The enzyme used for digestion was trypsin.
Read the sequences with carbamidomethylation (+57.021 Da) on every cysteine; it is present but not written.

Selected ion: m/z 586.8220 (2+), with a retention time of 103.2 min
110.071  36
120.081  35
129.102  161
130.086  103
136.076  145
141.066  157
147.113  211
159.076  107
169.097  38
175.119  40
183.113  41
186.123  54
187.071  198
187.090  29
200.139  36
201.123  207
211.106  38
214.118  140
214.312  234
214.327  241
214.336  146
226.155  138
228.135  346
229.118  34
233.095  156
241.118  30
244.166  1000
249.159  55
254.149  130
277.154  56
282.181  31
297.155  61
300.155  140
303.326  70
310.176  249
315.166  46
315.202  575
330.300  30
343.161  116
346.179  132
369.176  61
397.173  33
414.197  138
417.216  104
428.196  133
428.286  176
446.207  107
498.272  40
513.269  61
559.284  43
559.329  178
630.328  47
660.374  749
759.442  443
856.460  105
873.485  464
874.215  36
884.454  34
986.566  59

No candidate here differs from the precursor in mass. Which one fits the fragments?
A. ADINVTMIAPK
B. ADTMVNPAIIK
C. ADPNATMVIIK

A, namely ADINVTMIAPK.

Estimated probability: 99%
Assignments: y1 (147.113), y2 (244.166), y3 (315.202), y4 (428.286), y5 (559.329), y6 (660.374), y7 (759.442), y8 (873.485), y9 (986.566), b2 (187.071), b3 (300.155), b4 (414.197), b5 (513.269), y1-H2O (129.102), y1-NH3 (130.086), y2-H2O (226.155), y8-NH3 (856.460), b4-NH3 (397.173), a2 (159.076), int AP (169.097), int VT-H2O (183.113), int NV-CO (186.123), int IN-CO (200.139), int VT (201.123), int NV (214.118), int IN (228.135), int DI (229.118), int TM (233.095), int IAP (282.181), int NVT-H2O (297.155), int NVT (315.166), int DIN (343.161), int TMI (346.179), int TMIA (417.216), int NVTM (446.207)